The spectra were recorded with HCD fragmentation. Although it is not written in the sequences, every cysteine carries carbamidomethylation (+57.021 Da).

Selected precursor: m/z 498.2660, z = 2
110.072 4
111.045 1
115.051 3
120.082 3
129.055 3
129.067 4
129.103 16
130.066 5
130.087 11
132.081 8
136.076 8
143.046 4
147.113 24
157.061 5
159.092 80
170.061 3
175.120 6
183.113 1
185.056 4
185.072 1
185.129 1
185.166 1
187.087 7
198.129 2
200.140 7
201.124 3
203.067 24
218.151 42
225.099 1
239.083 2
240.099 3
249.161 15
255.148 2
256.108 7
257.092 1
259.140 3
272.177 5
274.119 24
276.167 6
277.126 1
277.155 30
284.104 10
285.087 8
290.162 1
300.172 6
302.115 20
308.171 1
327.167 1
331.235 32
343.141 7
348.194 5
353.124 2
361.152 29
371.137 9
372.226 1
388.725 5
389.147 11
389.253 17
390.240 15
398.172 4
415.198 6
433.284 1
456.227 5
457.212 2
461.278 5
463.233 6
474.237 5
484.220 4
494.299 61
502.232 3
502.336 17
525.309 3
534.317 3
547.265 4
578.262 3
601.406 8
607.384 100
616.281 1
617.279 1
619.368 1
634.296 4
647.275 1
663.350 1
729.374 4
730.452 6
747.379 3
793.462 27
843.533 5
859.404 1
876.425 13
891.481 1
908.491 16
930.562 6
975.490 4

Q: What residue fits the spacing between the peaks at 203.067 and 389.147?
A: That is a gap of 186.080, so it matches tryptophan (W) (residue mass 186.079).

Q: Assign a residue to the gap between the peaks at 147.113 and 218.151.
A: The residue mass of alanine (A) is 71.037, which matches the gap of 71.038.

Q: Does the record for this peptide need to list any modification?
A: Yes; deamidation on N2.

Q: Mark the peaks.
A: 147.11 [y1], 218.15 [y2], 331.24 [y3], 494.30 [y4], 607.38 [y5], 793.46 [y6], 908.49 [y7], 203.07 [b2], 389.15 [b3], 502.23 [b4], 129.10 [y1-18], 130.09 [y1-17], 200.14 [y2-18], 201.12 [y2-17], 388.73 [y6-17^2+], 185.06 [b2-18], 371.14 [b3-18], 484.22 [b4-18], 361.15 [a3], 474.24 [a4], 185.13 [internal-LA], 249.16 [internal-LY-28], 272.18 [internal-WL-28], 274.12 [internal-N(deam)W-28], 277.16 [internal-LY], 300.17 [internal-WL], 302.12 [internal-N(deam)W], 348.19 [internal-YLA], 390.24 [internal-LYL], 415.20 [internal-N(deam)WL], 461.28 [internal-LYLA], 463.23 [internal-WLY], 578.26 [internal-N(deam)WLY], 136.08 [imm(Y)], 159.09 [imm(W)]

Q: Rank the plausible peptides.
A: SN(deam)WLYLAK, 0.99

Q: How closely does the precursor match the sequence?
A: Calculated m/z: 498.2635; error: +5.1 ppm.